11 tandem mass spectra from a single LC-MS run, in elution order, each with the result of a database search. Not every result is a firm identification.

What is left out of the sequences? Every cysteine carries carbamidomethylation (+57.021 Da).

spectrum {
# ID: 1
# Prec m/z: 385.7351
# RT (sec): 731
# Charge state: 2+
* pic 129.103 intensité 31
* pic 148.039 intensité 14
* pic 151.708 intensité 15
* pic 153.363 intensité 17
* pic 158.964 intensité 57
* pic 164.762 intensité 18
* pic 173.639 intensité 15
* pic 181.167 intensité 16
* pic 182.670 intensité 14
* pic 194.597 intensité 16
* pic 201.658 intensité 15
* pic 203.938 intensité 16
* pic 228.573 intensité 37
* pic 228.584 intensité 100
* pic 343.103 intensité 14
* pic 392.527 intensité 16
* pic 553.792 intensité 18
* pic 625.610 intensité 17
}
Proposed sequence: KGQKPGR
Confidence in the match: 0.35
Observed mass: 769.456 Da
Annotated peaks: no ion series assigned

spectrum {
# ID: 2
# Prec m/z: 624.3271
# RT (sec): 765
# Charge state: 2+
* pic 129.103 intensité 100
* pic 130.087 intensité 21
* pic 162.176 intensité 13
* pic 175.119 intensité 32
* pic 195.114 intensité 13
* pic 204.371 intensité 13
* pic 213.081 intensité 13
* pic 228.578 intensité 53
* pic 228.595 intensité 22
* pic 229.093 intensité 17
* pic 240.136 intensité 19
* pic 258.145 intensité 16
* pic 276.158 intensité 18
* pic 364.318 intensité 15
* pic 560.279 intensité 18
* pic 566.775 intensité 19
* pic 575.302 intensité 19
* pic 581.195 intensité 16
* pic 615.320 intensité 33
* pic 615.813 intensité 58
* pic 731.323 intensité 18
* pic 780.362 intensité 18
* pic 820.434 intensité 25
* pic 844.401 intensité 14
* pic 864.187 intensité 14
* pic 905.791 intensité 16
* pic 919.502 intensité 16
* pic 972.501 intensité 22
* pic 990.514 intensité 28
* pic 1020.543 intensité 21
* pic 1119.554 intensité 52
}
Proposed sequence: KEETENKLEK
Confidence in the match: 0.90
PTMs: none; Elemental formula: C52H90N14O21; Cleavages seen: 4 of 9; Observed mass: 1246.640 Da
Annotated peaks: {"y2+": 276.158, "y8+": 990.514, "y9+": 1119.554, "y9++": 560.279, "b2+": 258.145, "b6+": 731.323, "b8+": 972.501, "y1-H2O+": 129.103, "y1-NH3+": 130.087, "b2-H2O+": 240.136, "parent-H2O++": 615.320, "parent-NH3++": 615.813}

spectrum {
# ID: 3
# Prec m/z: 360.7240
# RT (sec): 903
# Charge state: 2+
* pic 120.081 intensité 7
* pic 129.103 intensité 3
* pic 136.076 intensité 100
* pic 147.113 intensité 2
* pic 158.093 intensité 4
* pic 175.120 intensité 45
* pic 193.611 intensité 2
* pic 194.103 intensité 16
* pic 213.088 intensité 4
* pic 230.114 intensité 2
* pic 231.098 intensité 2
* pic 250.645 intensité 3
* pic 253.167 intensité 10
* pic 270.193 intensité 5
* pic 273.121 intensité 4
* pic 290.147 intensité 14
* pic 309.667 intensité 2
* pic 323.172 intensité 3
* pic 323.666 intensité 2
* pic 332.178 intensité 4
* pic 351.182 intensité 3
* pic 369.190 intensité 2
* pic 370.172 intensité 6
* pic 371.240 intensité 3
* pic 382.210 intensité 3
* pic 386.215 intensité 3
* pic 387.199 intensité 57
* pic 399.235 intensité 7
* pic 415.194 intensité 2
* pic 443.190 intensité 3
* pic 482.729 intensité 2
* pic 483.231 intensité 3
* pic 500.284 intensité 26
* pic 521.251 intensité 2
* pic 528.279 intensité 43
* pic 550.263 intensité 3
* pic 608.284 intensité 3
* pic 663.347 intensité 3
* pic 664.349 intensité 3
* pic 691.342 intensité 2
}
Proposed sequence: unidentified
Observed mass: 719.433 Da

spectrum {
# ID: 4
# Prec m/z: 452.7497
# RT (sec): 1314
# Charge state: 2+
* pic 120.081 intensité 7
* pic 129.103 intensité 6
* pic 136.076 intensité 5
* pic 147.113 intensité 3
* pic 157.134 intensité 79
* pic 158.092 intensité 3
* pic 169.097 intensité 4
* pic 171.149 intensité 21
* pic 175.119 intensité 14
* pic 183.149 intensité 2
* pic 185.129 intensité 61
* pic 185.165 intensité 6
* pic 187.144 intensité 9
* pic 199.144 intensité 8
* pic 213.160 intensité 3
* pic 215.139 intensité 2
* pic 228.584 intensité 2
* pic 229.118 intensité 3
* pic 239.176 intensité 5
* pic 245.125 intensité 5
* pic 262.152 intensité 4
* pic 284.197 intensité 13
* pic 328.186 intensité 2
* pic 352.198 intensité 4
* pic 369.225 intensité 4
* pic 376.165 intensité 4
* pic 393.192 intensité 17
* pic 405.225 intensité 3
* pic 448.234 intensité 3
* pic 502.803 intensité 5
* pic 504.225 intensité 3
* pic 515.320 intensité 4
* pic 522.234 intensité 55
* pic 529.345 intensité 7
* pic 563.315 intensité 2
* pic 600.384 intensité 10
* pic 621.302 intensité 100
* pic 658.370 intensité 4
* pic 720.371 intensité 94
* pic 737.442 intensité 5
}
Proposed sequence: ALVVEMSR
Confidence in the match: 0.90
PTMs: none; Elemental formula: C38H69N11O12S; Cleavages seen: 6 of 7; Observed mass: 903.485 Da
Annotated peaks: {"y1+": 175.119, "y2+": 262.152, "y3+": 393.192, "y4+": 522.234, "y5+": 621.302, "y6+": 720.371, "b2+": 185.129, "b3+": 284.197, "y1-NH3+": 158.092, "y2-NH3+": 245.125, "y3-NH3+": 376.165, "y4-H2O+": 504.225, "a2+": 157.134, "int VV-CO": 171.149, "int LV-CO": 185.165, "int VV": 199.144, "int LV": 213.160, "int VE": 229.118, "int VVE": 328.186}

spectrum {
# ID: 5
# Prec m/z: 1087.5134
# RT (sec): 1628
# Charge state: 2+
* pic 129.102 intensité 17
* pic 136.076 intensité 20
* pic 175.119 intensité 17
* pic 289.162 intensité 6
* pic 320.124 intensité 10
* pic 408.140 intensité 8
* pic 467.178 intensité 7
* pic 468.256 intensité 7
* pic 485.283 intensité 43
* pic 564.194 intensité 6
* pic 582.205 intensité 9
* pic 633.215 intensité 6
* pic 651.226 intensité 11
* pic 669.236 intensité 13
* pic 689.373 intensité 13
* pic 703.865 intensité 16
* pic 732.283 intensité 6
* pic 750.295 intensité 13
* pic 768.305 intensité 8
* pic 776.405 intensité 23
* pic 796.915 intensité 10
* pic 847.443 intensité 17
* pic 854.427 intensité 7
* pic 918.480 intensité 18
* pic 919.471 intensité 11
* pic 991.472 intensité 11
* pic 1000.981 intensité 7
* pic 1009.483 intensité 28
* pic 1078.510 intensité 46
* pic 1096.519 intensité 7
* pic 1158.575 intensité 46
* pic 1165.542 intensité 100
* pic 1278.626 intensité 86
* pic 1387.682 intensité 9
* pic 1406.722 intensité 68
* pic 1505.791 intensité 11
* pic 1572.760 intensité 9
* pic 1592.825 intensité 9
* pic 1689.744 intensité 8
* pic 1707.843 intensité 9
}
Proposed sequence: FLTDRVDACSDQDNVYKK
Confidence in the match: 0.60
Observed mass: 2173.012 Da
Annotated peaks: {"y8+": 1009.483, "y9+": 1096.519, "b7+": 847.443, "b8+": 918.480, "b9+": 1078.510, "b10+": 1165.542, "y1-H2O+": 129.102, "Imm-Y": 136.076}

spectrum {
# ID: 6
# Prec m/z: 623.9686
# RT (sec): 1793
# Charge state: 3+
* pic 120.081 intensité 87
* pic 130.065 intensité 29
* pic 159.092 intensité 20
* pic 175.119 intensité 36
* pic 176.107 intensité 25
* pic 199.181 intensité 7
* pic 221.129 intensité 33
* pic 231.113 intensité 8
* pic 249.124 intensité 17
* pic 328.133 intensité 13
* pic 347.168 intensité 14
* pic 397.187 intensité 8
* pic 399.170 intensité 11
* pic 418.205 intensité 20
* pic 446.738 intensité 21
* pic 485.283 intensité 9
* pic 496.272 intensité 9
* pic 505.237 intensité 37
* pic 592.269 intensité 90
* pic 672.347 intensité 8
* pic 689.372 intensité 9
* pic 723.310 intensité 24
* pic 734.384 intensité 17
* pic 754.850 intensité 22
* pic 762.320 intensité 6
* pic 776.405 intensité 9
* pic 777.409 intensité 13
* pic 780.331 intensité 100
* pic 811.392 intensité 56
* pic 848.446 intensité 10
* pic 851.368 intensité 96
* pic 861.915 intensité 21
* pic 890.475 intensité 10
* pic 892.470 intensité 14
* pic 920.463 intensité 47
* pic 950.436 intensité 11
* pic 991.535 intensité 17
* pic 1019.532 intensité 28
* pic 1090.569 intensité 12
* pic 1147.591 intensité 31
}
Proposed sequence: none found
Observed mass: 1868.884 Da

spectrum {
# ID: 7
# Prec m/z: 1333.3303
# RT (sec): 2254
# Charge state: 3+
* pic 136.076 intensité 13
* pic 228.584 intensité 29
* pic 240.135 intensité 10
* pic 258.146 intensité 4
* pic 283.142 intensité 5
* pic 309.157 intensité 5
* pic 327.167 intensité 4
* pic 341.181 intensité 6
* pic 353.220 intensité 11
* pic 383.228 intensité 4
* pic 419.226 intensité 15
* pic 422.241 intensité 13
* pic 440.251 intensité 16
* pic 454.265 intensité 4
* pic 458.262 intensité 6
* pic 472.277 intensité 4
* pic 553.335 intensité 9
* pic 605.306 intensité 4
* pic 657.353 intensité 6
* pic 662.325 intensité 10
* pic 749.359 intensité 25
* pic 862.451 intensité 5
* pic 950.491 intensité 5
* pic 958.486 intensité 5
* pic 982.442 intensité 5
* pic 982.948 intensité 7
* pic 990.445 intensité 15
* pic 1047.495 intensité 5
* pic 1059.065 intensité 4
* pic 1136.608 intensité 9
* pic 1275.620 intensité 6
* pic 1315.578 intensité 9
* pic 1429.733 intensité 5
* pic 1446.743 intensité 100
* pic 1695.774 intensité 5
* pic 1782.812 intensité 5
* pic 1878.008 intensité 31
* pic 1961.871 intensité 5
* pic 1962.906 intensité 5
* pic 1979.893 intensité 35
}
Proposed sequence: unassigned
Observed mass: 3996.969 Da

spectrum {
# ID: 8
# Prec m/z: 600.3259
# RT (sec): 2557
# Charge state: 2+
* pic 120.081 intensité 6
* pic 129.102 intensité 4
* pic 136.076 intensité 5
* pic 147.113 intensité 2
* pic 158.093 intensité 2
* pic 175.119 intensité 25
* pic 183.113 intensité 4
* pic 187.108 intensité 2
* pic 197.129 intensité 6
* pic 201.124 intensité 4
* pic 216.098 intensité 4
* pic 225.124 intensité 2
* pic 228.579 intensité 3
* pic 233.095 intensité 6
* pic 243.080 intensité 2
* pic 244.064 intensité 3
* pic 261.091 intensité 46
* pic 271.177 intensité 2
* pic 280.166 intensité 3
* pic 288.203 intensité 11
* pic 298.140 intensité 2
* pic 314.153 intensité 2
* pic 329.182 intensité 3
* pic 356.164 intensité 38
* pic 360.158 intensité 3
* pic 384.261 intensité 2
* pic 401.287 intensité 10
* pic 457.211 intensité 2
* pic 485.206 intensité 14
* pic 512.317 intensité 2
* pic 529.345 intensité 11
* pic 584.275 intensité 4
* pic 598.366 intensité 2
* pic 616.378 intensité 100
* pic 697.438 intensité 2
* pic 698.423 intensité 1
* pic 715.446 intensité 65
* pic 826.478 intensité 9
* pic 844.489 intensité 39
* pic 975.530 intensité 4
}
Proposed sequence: [Gln->pyro-Glu]-QLMEVSQLLR
Confidence in the match: 0.99
PTMs: cyclisation to pyroglutamate on the N-terminus; Elemental formula: C52H90N14O16S; Cleavages seen: 8 of 9; Observed mass: 1198.637 Da
Annotated peaks: {"y1+": 175.119, "y2+": 288.203, "y3+": 401.287, "y4+": 529.345, "y5+": 616.378, "y6+": 715.446, "y7+": 844.489, "y8+": 975.530, "b2+": 225.124, "b3+": 356.164, "b4+": 485.206, "b5+": 584.275, "y1-NH3+": 158.093, "y2-NH3+": 271.177, "y3-NH3+": 384.261, "y4-NH3+": 512.317, "y5-H2O+": 598.366, "y6-H2O+": 697.438, "y6-NH3+": 698.423, "y7-H2O+": 826.478, "a2+": 197.129, "a4+": 457.211, "int VS": 187.108, "int SQ": 216.098, "int ME-CO": 233.095, "int ME-H2O": 243.080, "int ME": 261.091, "int SQL": 329.182, "int MEV": 360.158}

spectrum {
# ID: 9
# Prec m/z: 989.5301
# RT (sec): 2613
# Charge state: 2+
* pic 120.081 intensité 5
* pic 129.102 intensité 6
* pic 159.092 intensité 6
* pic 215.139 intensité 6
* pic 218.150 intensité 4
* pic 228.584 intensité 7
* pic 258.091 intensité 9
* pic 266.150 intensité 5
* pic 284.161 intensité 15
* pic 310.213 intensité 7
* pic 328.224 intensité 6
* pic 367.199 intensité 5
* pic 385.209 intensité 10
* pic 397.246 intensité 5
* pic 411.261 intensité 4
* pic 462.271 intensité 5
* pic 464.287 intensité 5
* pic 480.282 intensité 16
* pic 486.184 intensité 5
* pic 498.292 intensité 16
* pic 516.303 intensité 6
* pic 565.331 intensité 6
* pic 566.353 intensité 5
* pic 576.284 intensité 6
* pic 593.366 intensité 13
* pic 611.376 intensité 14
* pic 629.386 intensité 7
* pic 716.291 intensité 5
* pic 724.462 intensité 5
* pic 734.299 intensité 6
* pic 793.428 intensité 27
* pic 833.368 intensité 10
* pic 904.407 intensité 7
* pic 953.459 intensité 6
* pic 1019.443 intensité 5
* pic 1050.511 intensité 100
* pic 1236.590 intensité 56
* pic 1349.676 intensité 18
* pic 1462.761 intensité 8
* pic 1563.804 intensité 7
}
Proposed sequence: LSTLTLLWPCPMTFVAK
Confidence in the match: 0.99
PTMs: only the fixed ones; Elemental formula: C93H148N20O23S2; Cleavages seen: 10 of 16; Observed mass: 1977.046 Da
Annotated peaks: {"y2+": 218.150, "y4+": 464.287, "y5+": 565.331, "y7+": 793.428, "y8+": 953.459, "y9+": 1050.511, "y10+": 1236.590, "y11+": 1349.676, "y12+": 1462.761, "y13+": 1563.804, "b5+": 516.303, "b6+": 629.386, "y1-H2O+": 129.102, "b3-H2O+": 284.161, "b4-H2O+": 397.246, "b5-H2O+": 498.292, "b6-H2O+": 611.376, "b7-H2O+": 724.462, "int TL": 215.139, "int PC": 258.091, "int LTL-H2O": 310.213, "int LTL": 328.224, "int PCPM": 486.184, "int PMTFV": 576.284, "int PCPMTF": 734.299, "Imm-F": 120.081, "Imm-W": 159.092}

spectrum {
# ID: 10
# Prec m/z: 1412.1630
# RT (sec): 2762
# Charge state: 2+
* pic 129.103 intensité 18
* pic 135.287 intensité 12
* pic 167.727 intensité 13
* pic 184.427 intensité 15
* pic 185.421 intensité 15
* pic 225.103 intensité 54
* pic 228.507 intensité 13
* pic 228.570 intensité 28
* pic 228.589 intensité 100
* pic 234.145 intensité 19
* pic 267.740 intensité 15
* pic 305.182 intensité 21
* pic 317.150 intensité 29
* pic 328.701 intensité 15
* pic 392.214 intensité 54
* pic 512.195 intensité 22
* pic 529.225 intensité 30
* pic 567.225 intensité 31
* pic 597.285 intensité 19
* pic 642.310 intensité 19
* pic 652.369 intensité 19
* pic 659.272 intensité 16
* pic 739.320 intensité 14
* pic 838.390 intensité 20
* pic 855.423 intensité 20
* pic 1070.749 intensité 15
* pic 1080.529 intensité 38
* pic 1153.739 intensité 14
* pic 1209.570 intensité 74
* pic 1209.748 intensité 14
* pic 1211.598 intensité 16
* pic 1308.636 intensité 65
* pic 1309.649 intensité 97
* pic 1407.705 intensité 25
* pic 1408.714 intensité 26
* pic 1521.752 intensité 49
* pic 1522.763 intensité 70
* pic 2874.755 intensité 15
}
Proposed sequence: no confident match
Observed mass: 2822.311 Da

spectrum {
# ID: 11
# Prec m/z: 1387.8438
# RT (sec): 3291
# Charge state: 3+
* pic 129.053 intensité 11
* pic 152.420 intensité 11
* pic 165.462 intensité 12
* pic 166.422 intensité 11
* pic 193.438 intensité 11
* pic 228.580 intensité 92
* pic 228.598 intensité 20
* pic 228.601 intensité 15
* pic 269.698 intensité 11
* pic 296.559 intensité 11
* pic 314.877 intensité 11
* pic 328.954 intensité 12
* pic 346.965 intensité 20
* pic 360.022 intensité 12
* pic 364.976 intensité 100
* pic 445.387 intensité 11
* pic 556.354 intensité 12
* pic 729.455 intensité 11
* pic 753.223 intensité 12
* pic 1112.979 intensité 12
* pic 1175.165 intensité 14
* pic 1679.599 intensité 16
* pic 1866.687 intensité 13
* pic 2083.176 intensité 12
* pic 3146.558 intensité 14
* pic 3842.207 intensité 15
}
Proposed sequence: no confident match
Observed mass: 4160.510 Da

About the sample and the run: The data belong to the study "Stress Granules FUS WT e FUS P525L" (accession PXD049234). The sample was obtained from Homo sapiens. The study characterises the protein content of stress granules in a neural human cell model carrying wild-type FUS or the ALS-linked FUS P525L mutant. Stress granules induced by arsenite were immunoprecipitated through GFP-tagged G3BP1, with beads-only controls, in triplicate. Recorded for this sample: material: stress granule immunoprecipitate; genotype: FUS wild type; treatment: anti-GFP pull-down (GFP-G3BP1); stress: sodium arsenite 0.5 mM. The enzyme used for digestion was trypsin. Fragmentation was carried out by HCD, with Orbitrap Exploris 480 as the instrument.